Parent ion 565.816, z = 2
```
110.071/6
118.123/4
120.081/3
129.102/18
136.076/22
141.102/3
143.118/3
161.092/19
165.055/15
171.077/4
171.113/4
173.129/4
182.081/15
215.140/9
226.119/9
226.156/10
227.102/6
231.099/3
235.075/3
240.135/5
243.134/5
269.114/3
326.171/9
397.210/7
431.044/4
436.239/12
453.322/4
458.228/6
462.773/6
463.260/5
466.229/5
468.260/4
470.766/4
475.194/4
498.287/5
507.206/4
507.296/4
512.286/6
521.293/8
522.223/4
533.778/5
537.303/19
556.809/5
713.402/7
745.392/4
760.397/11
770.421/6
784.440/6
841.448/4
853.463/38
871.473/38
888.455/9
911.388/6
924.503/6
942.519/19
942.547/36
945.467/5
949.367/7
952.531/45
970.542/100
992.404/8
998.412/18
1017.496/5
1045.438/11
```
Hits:
- KPKVMEGTVAA | secure
Mods: none
Calculated monoisotopic mass: 1129.6165 Da
Explained intensity: 50%
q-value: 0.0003
Taxon: Homo sapiens
Neutral mass: 1129.617 Da
Order taken from the database: K1-P2, K3-V4, M5-E6
Fragment annotation: y2 at 161.092, b2 at 226.156, b4 at 453.322, b6 at 713.402, b7 at 770.421, b8 at 871.473, b8²⁺ at 436.239, b9 at 970.542, b10²⁺ at 521.293, y9-NH3 at 888.455, b8-H2O at 853.463, b9-H2O at 952.531, b10-H2O²⁺ at 512.286, a9 at 942.547, p-H2O²⁺ at 556.809, internal VA-CO at 143.118, internal VA at 171.113

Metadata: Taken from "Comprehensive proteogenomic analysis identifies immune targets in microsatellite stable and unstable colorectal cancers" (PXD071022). Sample source (organism): Homo sapiens. Recorded for this sample: material: primary tumor tissue (large intestine); clinical group: mucinous adenocarcinoma; extract: HLA class I peptides (W6/32 immunoprecipitation). Proteolytic digestion was not part of the sample preparation. The mass spectrometer used for acquisition was Orbitrap Ascend.